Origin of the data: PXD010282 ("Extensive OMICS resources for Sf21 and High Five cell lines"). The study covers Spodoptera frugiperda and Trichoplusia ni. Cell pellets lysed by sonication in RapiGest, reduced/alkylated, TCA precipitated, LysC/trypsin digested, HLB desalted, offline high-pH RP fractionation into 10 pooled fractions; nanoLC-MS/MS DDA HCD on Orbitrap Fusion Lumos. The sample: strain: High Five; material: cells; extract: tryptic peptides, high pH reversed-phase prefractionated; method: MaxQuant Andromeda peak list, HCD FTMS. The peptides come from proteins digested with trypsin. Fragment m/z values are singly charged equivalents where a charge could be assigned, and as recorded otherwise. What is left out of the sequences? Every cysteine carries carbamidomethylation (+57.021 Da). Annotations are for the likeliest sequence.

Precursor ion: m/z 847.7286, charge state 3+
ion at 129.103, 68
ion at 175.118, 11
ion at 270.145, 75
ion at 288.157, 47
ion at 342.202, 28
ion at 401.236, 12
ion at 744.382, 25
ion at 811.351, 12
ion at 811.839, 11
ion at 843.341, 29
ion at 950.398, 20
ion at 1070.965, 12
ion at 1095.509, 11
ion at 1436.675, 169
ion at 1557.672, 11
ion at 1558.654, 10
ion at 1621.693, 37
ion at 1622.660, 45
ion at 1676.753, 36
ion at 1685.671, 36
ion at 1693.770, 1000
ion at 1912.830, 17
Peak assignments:
1685.67	y13
843.34	y13++
1912.83	y15 +VK
1070.97	y17++ +LD
288.16	b3 +SSI
401.24	b4 +L
129.10	y1-H2O
270.15	b3-H2O
Ranking:
- SSILLDVKPWDDETDM[Oxidation]KEM[Oxidation]EK (prob. 0.60)
Neutral mass: 2540.164 Da